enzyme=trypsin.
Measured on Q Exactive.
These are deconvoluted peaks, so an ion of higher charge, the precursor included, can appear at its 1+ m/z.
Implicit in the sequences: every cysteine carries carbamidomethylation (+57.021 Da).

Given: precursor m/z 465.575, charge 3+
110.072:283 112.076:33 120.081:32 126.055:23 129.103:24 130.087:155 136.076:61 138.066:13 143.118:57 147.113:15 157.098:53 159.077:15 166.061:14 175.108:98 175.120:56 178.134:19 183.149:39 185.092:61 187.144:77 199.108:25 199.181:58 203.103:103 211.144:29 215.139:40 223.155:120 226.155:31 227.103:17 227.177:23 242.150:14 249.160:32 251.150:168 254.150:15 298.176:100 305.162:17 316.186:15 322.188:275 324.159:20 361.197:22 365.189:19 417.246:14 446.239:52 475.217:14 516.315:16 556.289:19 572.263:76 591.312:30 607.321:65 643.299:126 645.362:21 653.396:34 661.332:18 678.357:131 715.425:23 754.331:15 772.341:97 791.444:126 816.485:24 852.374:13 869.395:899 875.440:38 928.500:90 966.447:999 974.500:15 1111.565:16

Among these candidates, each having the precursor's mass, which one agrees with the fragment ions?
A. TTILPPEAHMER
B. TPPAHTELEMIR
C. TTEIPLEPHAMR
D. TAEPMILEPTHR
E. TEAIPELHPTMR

A
Per candidate, the matched b and y ions number 8 for A, 3 for B, 2 for C, 2 for D and 2 for E.

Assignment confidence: 99%
Fragment annotation:
175.120  y1
572.263  y4
643.299  y5
772.341  y6
869.395  y7
966.447  y8
203.103  b2
316.186  b3
754.331  y6-H2O
852.374  y7-NH3
475.217  y8-NH3++
185.092  b2-H2O
298.176  b3-H2O
175.108  a2
183.149  int. LP-CO
187.144  int. TI-CO
199.108  int. PE-CO
199.181  int. IL-CO
211.144  int. LP
215.139  int. TI
227.103  int. PE
227.177  int. IL
324.159  int. PPE
110.072  imm H